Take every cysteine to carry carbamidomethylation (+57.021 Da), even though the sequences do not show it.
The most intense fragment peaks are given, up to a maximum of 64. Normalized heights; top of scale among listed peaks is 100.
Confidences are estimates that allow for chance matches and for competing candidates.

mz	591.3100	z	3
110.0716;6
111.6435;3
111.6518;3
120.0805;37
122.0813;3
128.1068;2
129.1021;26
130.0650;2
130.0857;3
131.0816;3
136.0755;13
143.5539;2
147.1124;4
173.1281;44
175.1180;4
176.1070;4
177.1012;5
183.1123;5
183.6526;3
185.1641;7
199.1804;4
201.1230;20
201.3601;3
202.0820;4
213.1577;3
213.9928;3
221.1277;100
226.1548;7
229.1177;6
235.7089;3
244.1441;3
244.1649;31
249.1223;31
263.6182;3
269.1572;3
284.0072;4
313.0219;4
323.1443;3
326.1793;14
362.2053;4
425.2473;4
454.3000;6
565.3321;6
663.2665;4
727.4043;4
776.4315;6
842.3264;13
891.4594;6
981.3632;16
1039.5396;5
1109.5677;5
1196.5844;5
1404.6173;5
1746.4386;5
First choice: TFLVNSAFDGHQPLPK isolated at M+1 [90%]
PTMs: none
Elemental formula: C82H123N21O23
Matched intensity: 58%
Observed mass: 1770.908 Da (M+1 peak)
Order not shown by the fragments: T1-F2, V4-N5, A7-F8, G10-Q12, P13-L14
Peak labels: 221.13 -> a2, 120.08 -> Imm-F, 249.12 -> b2, 244.16 -> y2, 129.10 -> y1-18, 185.16 -> internal-LV-28, 226.15 -> y2-18, 110.07 -> Imm-H, 565.33 -> y5-17, 891.46 -> y8, 454.30 -> y4, 776.43 -> y7, 1196.58 -> y11, 1109.57 -> y10, 202.08 -> internal-NS, 362.21 -> b3, 147.11 -> y1, 323.14 -> internal-GHQ, 130.09 -> y1-17, 213.16 -> internal-LV

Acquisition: The biological source of the sample is Homo sapiens. Digestion of the proteins employed trypsin. The experiment used HCD for fragmentation.